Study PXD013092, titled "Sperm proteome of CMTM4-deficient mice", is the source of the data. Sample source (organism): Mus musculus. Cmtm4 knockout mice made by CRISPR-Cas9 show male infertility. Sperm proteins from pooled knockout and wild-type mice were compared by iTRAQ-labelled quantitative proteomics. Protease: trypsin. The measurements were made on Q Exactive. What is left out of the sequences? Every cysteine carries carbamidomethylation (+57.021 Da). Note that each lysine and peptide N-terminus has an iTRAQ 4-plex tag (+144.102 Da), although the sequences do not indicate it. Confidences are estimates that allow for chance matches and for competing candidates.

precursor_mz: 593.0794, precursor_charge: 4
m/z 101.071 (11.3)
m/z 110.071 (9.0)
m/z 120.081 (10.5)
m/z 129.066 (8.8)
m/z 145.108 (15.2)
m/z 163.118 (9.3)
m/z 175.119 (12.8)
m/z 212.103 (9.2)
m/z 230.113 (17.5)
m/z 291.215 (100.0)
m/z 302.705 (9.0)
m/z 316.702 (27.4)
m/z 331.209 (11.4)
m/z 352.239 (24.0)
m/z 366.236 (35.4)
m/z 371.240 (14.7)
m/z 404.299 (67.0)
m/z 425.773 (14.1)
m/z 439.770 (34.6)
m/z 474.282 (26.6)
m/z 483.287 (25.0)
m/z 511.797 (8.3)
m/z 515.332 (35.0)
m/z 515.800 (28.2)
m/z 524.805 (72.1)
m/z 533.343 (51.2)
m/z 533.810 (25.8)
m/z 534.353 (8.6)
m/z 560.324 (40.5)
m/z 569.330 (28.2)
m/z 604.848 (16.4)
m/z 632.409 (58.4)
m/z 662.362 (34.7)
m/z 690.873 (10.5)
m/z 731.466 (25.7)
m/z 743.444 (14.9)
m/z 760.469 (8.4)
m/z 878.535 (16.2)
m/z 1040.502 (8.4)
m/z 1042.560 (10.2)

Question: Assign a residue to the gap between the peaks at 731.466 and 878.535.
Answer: For a gap of 147.069, the match is phenylalanine (F), with residue mass 147.068.

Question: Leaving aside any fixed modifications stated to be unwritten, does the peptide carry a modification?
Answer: No.

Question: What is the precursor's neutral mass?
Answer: Neutral mass = 4 × (m/z − 1.00728) = 2368.288 Da.

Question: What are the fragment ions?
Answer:
291.215 y1 +K
404.299 y2 +I
533.343 y3 +E
760.469 y5 +QV
316.702 b3 2+ +KSQ
731.466 b4 +V
366.236 b4 2+
878.535 b5 +F
439.770 b5 2+
483.287 b6 2+ +S
533.810 b7 2+ +T
569.330 b8 2+ +A
604.848 b9 2+ +A
662.362 b10 2+ +D
690.873 b11 2+ +G
515.332 y3-H2O
743.444 y5-NH3
474.282 b6-H2O 2+
524.805 b7-H2O 2+
560.324 b8-H2O 2+
212.103 int(QT-H2O)
230.113 int(QT)
101.071 imm Q
120.081 imm F
145.108 tag ion

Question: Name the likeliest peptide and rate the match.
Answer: KSQVFSTAADGQTQVEIK
Match confidence: 99%
Other possibilities: none

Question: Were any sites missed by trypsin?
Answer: Missed cleavage count: 1; located after K1.

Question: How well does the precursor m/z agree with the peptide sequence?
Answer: Calculated m/z: 593.0814; error: -3.3 ppm.